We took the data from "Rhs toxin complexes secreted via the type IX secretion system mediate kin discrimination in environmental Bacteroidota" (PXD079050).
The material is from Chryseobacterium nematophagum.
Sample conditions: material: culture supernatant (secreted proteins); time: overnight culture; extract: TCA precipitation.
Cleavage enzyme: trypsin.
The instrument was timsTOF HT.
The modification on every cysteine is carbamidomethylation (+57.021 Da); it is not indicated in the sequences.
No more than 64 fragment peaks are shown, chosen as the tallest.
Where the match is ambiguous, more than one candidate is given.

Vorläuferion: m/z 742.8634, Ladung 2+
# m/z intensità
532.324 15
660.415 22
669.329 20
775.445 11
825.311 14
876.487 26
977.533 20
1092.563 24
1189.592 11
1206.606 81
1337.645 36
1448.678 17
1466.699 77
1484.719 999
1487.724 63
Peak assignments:
- 532.324: y4
- 660.415: y5
- 775.445: y6
- 876.487: y7
- 977.533: y8
- 1092.563: y9
- 1206.606: y10
- 1337.645: y11
- 669.329: y11 2+
- 825.311: b7
- 1189.592: y10-NH3
- 1484.719: p
Peptide matches:
#1 FMNDTTDKTQKR - 0.99
Precursor mass error: +2.2 ppm; Share of listed intensity explained: 89%; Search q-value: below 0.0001; Source protein: Uncharacterized protein (D1632_12115, A0A3M7L8M7); Protein positions: 97-108; Organism: Chryseobacterium nematophagum; Neutral mass: 1483.712 Da; Stretches of unproven order: T9-R12